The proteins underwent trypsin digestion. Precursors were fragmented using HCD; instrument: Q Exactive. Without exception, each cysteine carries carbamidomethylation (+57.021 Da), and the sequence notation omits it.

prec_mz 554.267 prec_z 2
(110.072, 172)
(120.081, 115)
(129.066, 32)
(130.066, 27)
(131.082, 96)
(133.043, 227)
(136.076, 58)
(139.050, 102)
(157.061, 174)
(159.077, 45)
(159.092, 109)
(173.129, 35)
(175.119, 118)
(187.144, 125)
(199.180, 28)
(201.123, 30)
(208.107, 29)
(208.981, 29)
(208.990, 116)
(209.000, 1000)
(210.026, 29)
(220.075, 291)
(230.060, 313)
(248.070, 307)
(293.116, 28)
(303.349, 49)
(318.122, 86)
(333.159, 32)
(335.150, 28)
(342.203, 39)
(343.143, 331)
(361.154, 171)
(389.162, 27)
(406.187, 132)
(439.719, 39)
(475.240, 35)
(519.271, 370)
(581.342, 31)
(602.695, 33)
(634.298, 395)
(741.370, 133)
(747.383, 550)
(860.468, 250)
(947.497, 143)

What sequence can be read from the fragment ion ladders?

The neutral mass calculated from the precursor m/z 554.267 and charge 2+ is 1106.519 Da.

y series, read from the C-terminus, starting from water plus a proton (19.018):
y1 175.119: +156.101 = R
y2 335.150: +160.031 = C(+57.02)
y3 406.187: +71.037 = A
y4 519.271: +113.084 = L/I
y5 634.298: +115.027 = D
y6 747.383: +113.085 = L/I
y7 860.468: +113.085 = L/I
y8 947.497: +87.029 = S
The gap from the last y ion to the whole peptide (MH+) is 160.03, which corresponds to C(+57.02)

b series, N-terminal end first, starting from the mass of a proton (1.007):
b2 248.070: +247.063 = possibly C(+57.02) + S
b3 361.154: +113.084 = L/I

Peptide match CSILDIACR; calc. mass 1106.521 Da. Caveat: nothing in these steps tells L from I.

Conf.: 99%
Interpreted peaks: a1 = 133.043, SI-CO internal = 173.129, y1 = 175.119, SI internal = 201.123, a2 = 220.075, b2-H2O = 230.060, b2 = 248.070, y2-NH3 = 318.122, a3 = 333.159, y2 = 335.150, ILD internal = 342.203, b3-H2O = 343.143, b3 = 361.154, y3-NH3 = 389.162, y3 = 406.187, y4 = 519.271, y5 = 634.298, y6 = 747.383, y7 = 860.468, y8 = 947.497